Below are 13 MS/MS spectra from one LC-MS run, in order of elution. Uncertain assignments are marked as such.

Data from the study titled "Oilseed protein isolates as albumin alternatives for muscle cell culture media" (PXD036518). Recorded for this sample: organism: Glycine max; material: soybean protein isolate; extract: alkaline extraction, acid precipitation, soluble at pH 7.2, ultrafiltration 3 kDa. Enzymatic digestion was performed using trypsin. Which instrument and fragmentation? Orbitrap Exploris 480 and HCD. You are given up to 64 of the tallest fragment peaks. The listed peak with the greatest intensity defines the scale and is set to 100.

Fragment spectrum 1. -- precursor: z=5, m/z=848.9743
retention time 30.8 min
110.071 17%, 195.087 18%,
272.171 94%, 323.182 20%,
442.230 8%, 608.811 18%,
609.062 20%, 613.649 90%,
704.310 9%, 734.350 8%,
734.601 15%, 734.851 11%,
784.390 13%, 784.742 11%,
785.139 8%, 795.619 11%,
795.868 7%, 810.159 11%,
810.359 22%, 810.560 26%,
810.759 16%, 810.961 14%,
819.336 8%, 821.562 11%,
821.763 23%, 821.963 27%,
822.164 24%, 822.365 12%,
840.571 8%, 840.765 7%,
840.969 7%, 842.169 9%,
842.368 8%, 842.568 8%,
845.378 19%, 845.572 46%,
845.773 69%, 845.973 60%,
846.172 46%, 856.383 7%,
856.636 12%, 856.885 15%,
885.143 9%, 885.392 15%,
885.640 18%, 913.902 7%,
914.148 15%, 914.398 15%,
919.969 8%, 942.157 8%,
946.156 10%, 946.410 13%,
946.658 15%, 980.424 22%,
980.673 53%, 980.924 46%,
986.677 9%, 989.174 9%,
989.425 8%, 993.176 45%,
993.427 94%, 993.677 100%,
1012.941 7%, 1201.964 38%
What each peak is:
  272.171 y2
  613.649 y15^3+
  845.773 p-17^5+ isotope
  845.973 p-17^5+ 2nd isotope
  846.172 p-17^5+ 3rd isotope
  845.572 p-17^5+
  1201.964 b20^2+
  821.963 y34^5+ 2nd isotope
  810.560 y33^5+ 2nd isotope
  822.164 y34^5+ 3rd isotope
  821.763 y34^5+ isotope
  810.359 y33^5+ isotope
  323.182 b3
  845.378 p-18^5+
  195.087 b2
  110.071 imm(H)
  810.759 y33^5+ 3rd isotope
  821.562 y34^5+
  810.159 y33^5+
  704.310 b6
  819.336 b7
  919.969 y15^2+
  442.230 b4-18
Best hit: HGKHEDDEDEDEEEDQPRPDHPPQRPSRPEQQEPR
Est. probability: 0.60
Alternative assignments: anything else (0.40)
Measured neutral mass: 4239.835 Da

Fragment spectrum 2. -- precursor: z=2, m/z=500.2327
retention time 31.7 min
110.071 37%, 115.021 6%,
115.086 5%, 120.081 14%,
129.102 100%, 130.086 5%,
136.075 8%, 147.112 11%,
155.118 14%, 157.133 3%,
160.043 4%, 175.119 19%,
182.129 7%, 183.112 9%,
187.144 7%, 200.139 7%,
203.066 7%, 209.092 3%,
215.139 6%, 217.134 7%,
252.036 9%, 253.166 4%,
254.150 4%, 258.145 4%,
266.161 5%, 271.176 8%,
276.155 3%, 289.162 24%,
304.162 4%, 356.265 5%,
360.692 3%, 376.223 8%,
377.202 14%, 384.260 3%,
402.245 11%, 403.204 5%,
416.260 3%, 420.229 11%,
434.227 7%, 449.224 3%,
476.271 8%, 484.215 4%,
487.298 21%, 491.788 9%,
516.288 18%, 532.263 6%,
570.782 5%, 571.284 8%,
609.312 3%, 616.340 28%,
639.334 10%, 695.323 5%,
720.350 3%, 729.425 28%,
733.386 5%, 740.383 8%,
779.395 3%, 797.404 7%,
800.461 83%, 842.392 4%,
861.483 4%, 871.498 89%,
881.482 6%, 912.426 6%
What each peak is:
  129.102 y1-18
  377.202 y3
  147.112 y1
  639.334 y5
  136.075 imm(Y)
  476.271 y4
  740.383 y6
  797.404 y7
  203.066 b2
  912.426 y8
  130.086 y1-17
  258.145 y2-18
  276.155 y2
  779.395 y7-18
Best hit: SN[Deamidated]GTYVTEK
Est. probability: 0.90
Molecular formula: C42H66N10O18 | Bonds covered: 8 of 8 | Measured neutral mass: 998.451 Da

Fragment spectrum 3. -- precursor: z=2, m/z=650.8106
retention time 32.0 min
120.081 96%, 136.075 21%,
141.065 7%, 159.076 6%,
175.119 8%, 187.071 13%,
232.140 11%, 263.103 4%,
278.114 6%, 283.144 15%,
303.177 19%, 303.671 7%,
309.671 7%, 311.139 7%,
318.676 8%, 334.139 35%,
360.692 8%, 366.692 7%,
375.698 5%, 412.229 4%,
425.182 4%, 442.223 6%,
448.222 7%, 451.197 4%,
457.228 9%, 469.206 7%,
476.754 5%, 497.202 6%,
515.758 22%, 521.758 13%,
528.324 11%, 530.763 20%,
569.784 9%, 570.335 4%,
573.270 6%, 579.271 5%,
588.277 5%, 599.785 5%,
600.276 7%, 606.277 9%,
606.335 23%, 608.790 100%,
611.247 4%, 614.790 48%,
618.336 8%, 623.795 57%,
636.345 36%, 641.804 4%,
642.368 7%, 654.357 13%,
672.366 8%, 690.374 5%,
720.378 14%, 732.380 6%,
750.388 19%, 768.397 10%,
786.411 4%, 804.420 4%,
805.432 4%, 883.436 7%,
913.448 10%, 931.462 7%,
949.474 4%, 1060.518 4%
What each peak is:
  120.081 imm(F)
  334.139 b3
  136.075 imm(Y)
  303.177 y3
  187.071 b2
  232.140 y2
  175.119 y1
  469.206 a4
  159.076 a2
  497.202 b4
  690.374 y5
  425.182 internal FYN
  611.247 b5
  641.804 p-18^2+
  804.420 y6
Best hit: ADFYNPK[Hex]AGR
Est. probability: 0.90
Molecular formula: C57H85N15O20 | Bonds covered: 7 of 9 | Measured neutral mass: 1299.607 Da

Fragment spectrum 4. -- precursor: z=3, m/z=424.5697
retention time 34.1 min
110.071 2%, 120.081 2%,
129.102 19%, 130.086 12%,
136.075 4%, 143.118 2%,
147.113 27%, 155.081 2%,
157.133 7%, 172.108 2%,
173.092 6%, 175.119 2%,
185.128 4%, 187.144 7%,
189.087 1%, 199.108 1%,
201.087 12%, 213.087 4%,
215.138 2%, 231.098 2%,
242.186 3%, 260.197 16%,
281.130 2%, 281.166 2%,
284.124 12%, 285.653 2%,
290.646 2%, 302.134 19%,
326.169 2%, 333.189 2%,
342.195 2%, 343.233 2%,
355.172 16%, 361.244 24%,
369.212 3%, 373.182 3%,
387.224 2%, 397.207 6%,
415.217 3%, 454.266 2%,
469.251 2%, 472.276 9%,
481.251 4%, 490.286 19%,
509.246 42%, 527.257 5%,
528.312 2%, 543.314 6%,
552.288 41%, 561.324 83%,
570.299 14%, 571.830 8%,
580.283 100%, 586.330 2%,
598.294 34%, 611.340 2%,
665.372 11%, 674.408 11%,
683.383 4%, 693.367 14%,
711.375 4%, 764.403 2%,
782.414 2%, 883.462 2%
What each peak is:
  580.283 b6-18
  561.324 y5
  509.246 b5-18
  598.294 b6
  147.113 y1
  361.244 y3
  490.286 y4
  302.134 internal AET
  129.102 y1-18
  355.172 b3-18
  260.197 y2
  570.299 a6
  693.367 b7-18
  201.087 internal AE
  130.086 y1-17
  284.124 internal AET-18
  674.408 y6
  472.276 y4-18
  571.830 y11^2+
  157.133 internal AI-28
  187.144 internal TL-28
  173.092 internal AE-28
  543.314 y5-18
  527.257 b5
  683.383 a7
  185.128 internal AI
  213.087 internal ET-18
  711.375 b7
  415.217 internal IAET
  373.182 b3
  242.186 y2-18
  343.233 y3-18
  782.414 b8
  528.312 y10^2+
  215.138 internal TL
  281.166 y5^2+
  155.081 internal PG
  764.403 b8-18
  290.646 b6-18^2+
  231.098 internal ET
  189.087 a2
Best hit: ESRPGAIAETLK
Est. probability: 0.99
Molecular formula: C54H94N16O19 | Bonds covered: 10 of 11 | Measured neutral mass: 1270.687 Da

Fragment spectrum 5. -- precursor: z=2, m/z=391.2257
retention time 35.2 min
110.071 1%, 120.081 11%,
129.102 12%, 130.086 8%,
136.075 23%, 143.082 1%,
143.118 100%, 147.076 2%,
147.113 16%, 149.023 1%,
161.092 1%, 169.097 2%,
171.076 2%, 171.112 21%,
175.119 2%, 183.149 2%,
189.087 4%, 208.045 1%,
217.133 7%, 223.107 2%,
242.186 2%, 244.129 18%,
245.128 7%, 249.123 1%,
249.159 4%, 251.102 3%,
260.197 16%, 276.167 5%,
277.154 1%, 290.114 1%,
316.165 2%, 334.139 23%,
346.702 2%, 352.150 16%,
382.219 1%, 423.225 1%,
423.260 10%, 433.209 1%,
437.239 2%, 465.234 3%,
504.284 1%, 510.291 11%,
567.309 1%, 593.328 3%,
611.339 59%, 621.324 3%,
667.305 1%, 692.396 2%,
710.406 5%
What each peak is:
  143.118 a2
  611.339 y5
  334.139 internal TSY-18
  136.075 imm(Y)
  171.112 b2
  352.150 internal TSY
  260.197 y2
  147.113 y1
  129.102 y1-18
  510.291 y4
  423.260 y3
  130.086 y1-17
  710.406 y6
  249.159 internal YL-28
  189.087 internal TS
  465.234 internal TSYL
  593.328 y5-18
  251.102 internal SY
  242.186 y2-18
  692.396 y6-18
  346.702 y6-18^2+
  223.107 internal SY-28
  171.076 internal TS-18
  382.219 p-18^2+
  277.154 internal YL
  161.092 internal TS-28
Best hit: AVTSYLK
Est. probability: 0.99
Molecular formula: C36H60N8O11 | Bonds covered: 6 of 6 | Measured neutral mass: 780.437 Da

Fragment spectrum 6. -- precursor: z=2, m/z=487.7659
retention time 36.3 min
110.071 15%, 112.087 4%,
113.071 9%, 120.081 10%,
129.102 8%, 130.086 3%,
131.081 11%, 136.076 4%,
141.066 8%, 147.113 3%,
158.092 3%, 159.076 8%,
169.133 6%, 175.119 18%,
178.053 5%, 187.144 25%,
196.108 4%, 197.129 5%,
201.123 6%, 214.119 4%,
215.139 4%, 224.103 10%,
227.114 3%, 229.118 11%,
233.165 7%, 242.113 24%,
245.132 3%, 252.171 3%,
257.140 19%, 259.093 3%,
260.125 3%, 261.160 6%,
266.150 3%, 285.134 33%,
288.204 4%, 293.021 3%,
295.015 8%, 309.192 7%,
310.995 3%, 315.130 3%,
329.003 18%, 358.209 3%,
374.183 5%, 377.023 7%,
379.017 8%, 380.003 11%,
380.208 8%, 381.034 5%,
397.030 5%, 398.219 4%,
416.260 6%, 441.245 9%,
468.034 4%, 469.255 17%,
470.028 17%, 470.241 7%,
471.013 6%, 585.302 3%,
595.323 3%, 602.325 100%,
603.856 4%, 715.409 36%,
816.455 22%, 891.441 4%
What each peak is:
  602.325 y5
  715.409 y6
  242.113 b3-18
  816.455 y7
  175.119 y1
  131.081 a2
  141.066 b2-18
  159.076 b2
  416.260 y3
  288.204 y2
  112.087 imm(R-17)
  158.092 y1-17
  315.130 internal DAQ
  260.125 b3
  585.302 y5-17
  358.209 y6^2+
Best hit: GTTIDAQLR
Est. probability: 0.99
Molecular formula: C40H71N13O15 | Bonds covered: 6 of 8 | Measured neutral mass: 973.517 Da

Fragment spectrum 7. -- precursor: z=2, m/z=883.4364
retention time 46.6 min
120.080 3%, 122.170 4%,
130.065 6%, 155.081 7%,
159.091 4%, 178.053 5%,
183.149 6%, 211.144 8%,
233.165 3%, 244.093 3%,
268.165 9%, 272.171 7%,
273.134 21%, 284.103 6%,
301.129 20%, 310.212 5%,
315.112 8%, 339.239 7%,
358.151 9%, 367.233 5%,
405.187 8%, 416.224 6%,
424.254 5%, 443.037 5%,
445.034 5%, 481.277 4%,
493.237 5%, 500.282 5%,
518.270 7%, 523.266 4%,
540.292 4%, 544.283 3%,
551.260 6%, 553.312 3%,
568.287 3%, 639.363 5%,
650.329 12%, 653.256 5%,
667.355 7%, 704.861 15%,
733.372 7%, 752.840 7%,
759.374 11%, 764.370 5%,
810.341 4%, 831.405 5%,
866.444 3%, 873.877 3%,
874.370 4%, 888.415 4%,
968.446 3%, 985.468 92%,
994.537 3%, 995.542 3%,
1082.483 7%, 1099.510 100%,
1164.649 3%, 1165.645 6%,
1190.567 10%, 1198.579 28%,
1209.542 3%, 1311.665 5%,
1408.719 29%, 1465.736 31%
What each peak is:
  1099.510 y10
  985.468 y9
  1465.736 y14
  1408.719 y13
  1198.579 y11
  273.134 a2
  301.129 b2
  704.861 y13^2+
  650.329 b6-17
  759.374 y7
  268.165 internal GPL
  358.151 b3
  211.144 internal PL
  667.355 b6
  272.171 y2
  1082.483 y10-17
  733.372 y14^2+
  155.081 internal GP
  551.260 b5-17
  284.103 b2-17
  183.149 internal PL-28
  416.224 y4
  367.233 internal GPLV
  424.254 internal PLVN
  493.237 y9^2+
  764.370 b7-17
  639.363 a6
  1311.665 y12
  310.212 internal PLV
  888.415 y8
  159.091 imm(W)
  540.292 a5
  568.287 b5
  544.283 y5
  968.446 y9-17
Best hit: NWGPLVNPESQQGSPR
Est. probability: 0.99
Molecular formula: C76H116N24O25 | Bonds covered: 11 of 15 | Taxon: Glycine max | Measured neutral mass: 1764.858 Da

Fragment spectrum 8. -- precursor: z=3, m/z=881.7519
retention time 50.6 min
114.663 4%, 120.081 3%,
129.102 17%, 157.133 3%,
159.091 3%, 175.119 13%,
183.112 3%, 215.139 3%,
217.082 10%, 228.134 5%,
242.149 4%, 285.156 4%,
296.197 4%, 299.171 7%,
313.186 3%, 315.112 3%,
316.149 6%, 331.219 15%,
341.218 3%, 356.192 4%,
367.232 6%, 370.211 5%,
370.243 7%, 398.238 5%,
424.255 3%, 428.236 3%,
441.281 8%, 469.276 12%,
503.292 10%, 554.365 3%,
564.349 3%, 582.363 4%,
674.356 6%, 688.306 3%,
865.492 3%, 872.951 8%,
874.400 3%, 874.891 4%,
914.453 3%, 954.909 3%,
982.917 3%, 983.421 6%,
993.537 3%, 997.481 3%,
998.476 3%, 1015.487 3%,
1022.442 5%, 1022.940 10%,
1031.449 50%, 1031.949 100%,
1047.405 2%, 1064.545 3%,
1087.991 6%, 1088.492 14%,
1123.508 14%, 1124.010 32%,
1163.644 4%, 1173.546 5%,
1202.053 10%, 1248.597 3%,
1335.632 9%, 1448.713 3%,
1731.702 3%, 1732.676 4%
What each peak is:
  1031.949 y17^2+ isotope
  1031.449 y17^2+
  1124.010 y19^2+ isotope
  331.219 y2
  1088.492 y18^2+ isotope
  1123.508 y19^2+
  175.119 y1
  469.276 b6
  1022.940 y17-17^2+
  441.281 a6
  299.171 b4
  370.243 a5
  1087.991 y18^2+
  983.421 y16^2+ isotope
  228.134 internal GVA
  1022.442 y17-18^2+
  398.238 b5
  242.149 b3
  582.363 b7
  341.218 internal ALGV
  554.365 a7
  315.112 internal PGC[Carbamidomethyl]
  120.081 imm(F)
  982.917 y16^2+
  998.476 y8-18 isotope
  564.349 b7-18
  874.400 y14^2+
  1015.487 y8
  997.481 y8-18
  428.236 y3-18
Best hit: GALGVAIPGC[Carbamidomethyl]PETFEEPQEQSN[Deamidated]RR
Est. probability: 0.70
Alternative assignments: GALGVAIPGC[Carbamidomethyl]PETFEEPQ[Deamidated]EQSNRR (0.10); GALGVAIPGC[Carbamidomethyl]PETFEEPQEQ[Deamidated]SNRR (0.10)
Taxon: Glycine max | Measured neutral mass: 2642.234 Da

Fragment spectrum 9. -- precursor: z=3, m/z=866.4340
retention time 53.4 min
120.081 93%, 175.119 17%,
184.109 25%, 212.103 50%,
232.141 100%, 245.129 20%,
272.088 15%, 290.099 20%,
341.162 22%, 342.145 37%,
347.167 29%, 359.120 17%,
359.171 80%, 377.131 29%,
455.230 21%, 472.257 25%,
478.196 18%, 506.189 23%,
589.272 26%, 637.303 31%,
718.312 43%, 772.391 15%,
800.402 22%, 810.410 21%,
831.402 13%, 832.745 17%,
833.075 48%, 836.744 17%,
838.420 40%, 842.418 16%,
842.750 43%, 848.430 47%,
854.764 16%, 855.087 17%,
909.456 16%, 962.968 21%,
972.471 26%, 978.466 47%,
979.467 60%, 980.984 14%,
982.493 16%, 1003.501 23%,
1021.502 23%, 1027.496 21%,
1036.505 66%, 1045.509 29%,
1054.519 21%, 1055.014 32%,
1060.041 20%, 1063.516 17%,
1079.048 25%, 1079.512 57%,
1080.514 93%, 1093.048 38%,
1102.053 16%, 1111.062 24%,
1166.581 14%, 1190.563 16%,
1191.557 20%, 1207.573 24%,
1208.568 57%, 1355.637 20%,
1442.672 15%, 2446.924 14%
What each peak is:
  232.141 y2
  120.081 imm(F)
  359.171 b3
  212.103 b2
  1093.048 b17-18^2+
  342.145 b3-17
  1055.014 y16-17^2+
  637.303 y5
  972.471 b15-17^2+
  472.257 b4
  184.109 a2
  1111.062 y17-18^2+
  341.162 b3-18
  455.230 b4-17
  1054.519 y16-18^2+
  175.119 y1
  1063.516 y16^2+
  909.456 y13-17^2+
  1102.053 b17^2+
  980.984 b15^2+
Best hit: NPFLFGSNRFETLFK[Hex]NQYGR
Est. probability: 0.25
Alternative assignments: anything else (0.75)
Measured neutral mass: 2596.280 Da

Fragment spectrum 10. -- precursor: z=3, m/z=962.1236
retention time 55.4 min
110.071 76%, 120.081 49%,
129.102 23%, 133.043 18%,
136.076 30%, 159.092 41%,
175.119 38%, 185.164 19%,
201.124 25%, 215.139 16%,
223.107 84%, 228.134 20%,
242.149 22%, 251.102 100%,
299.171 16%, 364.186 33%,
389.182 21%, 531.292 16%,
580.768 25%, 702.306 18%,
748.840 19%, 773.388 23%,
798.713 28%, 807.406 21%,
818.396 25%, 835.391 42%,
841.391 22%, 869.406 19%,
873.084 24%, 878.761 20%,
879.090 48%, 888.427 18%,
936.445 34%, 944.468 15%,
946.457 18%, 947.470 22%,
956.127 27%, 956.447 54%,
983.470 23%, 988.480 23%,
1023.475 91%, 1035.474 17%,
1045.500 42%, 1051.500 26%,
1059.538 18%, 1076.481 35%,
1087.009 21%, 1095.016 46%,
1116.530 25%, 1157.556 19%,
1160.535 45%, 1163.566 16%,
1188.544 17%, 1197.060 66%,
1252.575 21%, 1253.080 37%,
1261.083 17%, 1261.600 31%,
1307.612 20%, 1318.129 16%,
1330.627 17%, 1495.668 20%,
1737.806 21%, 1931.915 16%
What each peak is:
  251.102 b2
  1023.475 y8
  223.107 a2
  110.071 imm(H)
  1197.060 y20^2+
  956.447 p-17^3+
  120.081 imm(F)
  879.090 y22^3+ isotope
  1095.016 y18^2+
  1160.535 y9
  175.119 y1
  1253.080 y21-17^2+ isotope
  936.445 y7
  364.186 b3
  136.076 imm(Y)
  956.127 p-18^3+
  1051.500 y17^2+
  580.768 y9^2+
  242.149 internal LQ
  1737.806 y14
  1252.575 y21-17^2+
  807.406 y6
  1307.612 y10
  1495.668 y12
  228.134 internal NI
  878.761 y22^3+
  869.406 y14^2+
  1188.544 y20-17^2+
  1261.083 y21^2+
  531.292 y4
  299.171 internal LQG
Best hit: SYLQGFSHNILETSFHSEFEEINR
Est. probability: 0.99
Molecular formula: C129H186N34O42 | Bonds covered: 14 of 23 | Measured neutral mass: 2883.349 Da

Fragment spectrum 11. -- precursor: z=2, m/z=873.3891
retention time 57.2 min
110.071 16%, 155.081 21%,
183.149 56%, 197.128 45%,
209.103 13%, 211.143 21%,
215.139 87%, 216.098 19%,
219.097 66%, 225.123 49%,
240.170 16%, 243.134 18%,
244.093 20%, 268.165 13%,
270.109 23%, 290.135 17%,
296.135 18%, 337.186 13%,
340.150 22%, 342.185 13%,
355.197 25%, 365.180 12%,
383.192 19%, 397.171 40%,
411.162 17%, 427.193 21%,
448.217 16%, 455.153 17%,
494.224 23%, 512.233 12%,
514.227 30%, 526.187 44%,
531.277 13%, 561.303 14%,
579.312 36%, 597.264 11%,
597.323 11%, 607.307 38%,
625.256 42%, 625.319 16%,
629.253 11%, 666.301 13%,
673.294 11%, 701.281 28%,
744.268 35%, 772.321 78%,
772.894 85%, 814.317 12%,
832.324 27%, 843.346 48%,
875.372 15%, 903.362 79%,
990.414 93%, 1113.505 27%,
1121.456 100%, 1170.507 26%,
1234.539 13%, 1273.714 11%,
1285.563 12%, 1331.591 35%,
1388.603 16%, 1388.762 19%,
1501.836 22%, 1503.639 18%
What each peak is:
  1121.456 y10
  990.414 y9
  215.139 a2
  219.097 y2
  183.149 internal PI-28
  225.123 b2-18
  843.346 y8
  397.171 b4-18
  607.307 b6-18
  1331.591 y12
  514.227 y5
  494.224 b5-18
  270.109 internal DGP
  340.150 b3-18
  211.143 internal PI
  155.081 internal GP
  427.193 y4
  383.192 internal LDGP
  243.134 b2
  296.135 internal SHA
  1503.639 y14
  290.135 y3
  455.153 internal DDSH
  411.162 internal DSHA
  1388.603 y13
  625.319 b6
  110.071 imm(H)
  666.301 y12^2+
  1234.539 y11
  342.185 internal PIM
  209.103 internal HA
  268.165 internal GPI
  512.233 b5
  597.323 a6
  629.253 y6
Best hit: ELDGPIMFVDDSHAP[Oxidation]S
Est. probability: 0.75
Alternative assignments: anything else (0.25)
Measured neutral mass: 1744.764 Da

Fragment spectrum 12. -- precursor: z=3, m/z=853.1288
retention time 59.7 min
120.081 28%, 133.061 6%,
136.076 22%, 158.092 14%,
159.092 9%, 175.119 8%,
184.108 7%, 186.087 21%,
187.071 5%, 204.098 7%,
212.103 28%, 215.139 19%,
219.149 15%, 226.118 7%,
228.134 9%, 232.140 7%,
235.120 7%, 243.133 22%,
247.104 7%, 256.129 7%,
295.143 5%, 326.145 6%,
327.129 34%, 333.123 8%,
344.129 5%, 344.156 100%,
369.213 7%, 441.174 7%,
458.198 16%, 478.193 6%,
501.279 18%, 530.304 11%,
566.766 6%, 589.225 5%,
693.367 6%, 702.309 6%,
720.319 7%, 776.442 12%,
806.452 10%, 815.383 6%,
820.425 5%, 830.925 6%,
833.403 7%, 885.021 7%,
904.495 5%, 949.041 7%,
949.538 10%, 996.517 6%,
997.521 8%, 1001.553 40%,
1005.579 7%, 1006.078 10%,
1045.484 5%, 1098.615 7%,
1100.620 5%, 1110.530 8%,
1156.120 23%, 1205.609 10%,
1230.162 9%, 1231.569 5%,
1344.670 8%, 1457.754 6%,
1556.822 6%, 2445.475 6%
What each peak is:
  344.156 b3-18
  1001.553 y9
  120.081 imm(F)
  1156.120 y21^2+
  243.133 internal EL
  215.139 internal EL-28
  501.279 y9^2+
  219.149 a2
  158.092 y1-17
  776.442 y7
  1006.078 y18^2+ isotope
  949.538 y17^2+ isotope
  1344.670 b12
  175.119 y1
  1098.615 y20^2+
  226.118 internal PQ
  949.041 y17^2+
  1005.579 y18^2+
  1457.754 b13
  1556.822 b14
  566.766 b10^2+
  1100.620 y10
  904.495 y8
  187.071 internal GE
Best hit: VFDGELQ[Deamidated]EGRVLIVPQNFVVAAR
Est. probability: 0.85
Alternative assignments: anything else (0.15)
Molecular formula: C116H185N31O34 | Bonds covered: 11 of 22 | Taxon: Glycine max | Measured neutral mass: 2556.365 Da

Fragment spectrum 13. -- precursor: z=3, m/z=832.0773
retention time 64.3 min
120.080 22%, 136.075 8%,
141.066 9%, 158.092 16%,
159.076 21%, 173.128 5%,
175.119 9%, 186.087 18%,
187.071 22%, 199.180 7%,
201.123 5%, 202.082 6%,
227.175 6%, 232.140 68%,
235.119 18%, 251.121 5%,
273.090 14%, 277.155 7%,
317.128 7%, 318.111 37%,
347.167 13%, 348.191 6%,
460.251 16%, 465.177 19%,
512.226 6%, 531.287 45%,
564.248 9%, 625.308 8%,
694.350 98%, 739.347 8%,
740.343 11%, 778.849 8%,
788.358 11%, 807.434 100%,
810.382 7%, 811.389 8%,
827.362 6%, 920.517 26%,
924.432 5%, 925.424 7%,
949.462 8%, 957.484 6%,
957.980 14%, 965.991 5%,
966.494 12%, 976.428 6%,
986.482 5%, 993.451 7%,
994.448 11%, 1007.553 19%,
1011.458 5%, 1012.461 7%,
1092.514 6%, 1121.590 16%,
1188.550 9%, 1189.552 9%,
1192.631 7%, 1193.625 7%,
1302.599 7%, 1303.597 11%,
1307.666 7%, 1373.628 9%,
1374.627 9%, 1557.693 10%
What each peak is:
  807.434 y7
  694.350 y6
  232.140 y2
  531.287 y5
  318.111 b3
  920.517 y8
  120.080 imm(F)
  187.071 b2
  159.076 a2
  1007.553 y9
  465.177 b4
  186.087 internal NA
  235.119 internal PH
  158.092 y1-17
  460.251 y4
  1121.590 y10
  957.980 y17-17^2+ isotope
  347.167 y3
  966.494 y17^2+ isotope
  1374.627 b12 isotope
  1373.628 b12
  175.119 y1
  564.248 b5
  1189.552 b10 isotope
  1188.550 b10
  739.347 internal PHYNLN
  136.075 imm(Y)
  778.849 b14-18^2+
  625.308 internal PHYNL
  277.155 internal IY
  1193.625 y11 isotope
  1192.631 y11
  1302.599 b11
  199.180 internal II-28
  957.484 y17-17^2+
  512.226 internal PHYN
  202.082 internal NS
  348.191 internal IYA
  227.175 internal II
  965.991 y17^2+
  201.123 internal SI
  173.128 internal SI-28
Best hit: N[Deamidated]AMFVPHYNLNANSIIYALN[Deamidated]GR
Est. probability: 0.98
Molecular formula: C112H168N30O33S | Bonds covered: 16 of 21 | Measured neutral mass: 2493.210 Da